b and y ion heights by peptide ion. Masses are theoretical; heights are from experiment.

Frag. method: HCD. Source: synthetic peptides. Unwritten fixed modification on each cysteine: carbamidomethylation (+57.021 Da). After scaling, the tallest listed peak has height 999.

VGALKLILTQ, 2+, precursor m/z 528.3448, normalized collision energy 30
147.076 -> 970 (y1) / 157.097 -> 171 (b2) / 228.134 -> 171 (b3) / 248.124 -> 999 (y2)
341.218 -> 114 (b4) / 361.208 -> 143 (y3) / 582.397 -> 171 (b6) / 695.481 -> 514 (b7)
808.565 -> 771 (b8) / 899.592 -> 143 (y8) / 909.613 -> 571 (b9) / 956.614 -> 228 (y9)

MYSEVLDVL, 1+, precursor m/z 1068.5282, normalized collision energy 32
231.170 -> 100 (y2) / 295.111 -> 999 (b2) / 382.143 -> 430 (b3) / 511.186 -> 709 (b4)
610.254 -> 320 (b5) / 723.338 -> 60 (b6) / 838.365 -> 130 (b7)

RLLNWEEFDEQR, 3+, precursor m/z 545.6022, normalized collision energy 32
175.119 -> 140 (y1) / 270.192 -> 80 (b2) / 274.127 -> 10 (y4^2) / 303.178 -> 340 (y2)
342.203 -> 30 (b5^2) / 347.661 -> 90 (y5^2) / 383.277 -> 230 (b3) / 406.724 -> 20 (b6^2)
432.220 -> 470 (y3) / 497.319 -> 999 (b4) / 547.247 -> 639 (y4) / 683.399 -> 849 (b5)
694.315 -> 769 (y5) / 812.441 -> 360 (b6) / 823.358 -> 879 (y6) / 941.484 -> 230 (b7)
952.401 -> 150 (y7)

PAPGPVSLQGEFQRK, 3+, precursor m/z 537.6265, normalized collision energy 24
169.097 -> 200 (b2) / 546.793 -> 10 (y9^2) / 644.854 -> 60 (y11^2) / 673.365 -> 70 (y12^2)
721.891 -> 999 (y13^2) / 757.410 -> 70 (y14^2) / 764.405 -> 20 (y6)

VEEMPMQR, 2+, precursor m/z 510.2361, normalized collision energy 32
175.119 -> 140 (y1) / 229.118 -> 589 (b2) / 266.139 -> 180 (y4^2) / 303.178 -> 40 (y2)
358.161 -> 330 (b3) / 434.218 -> 50 (y3) / 531.271 -> 999 (y4) / 662.311 -> 420 (y5)
791.354 -> 909 (y6) / 920.396 -> 250 (y7)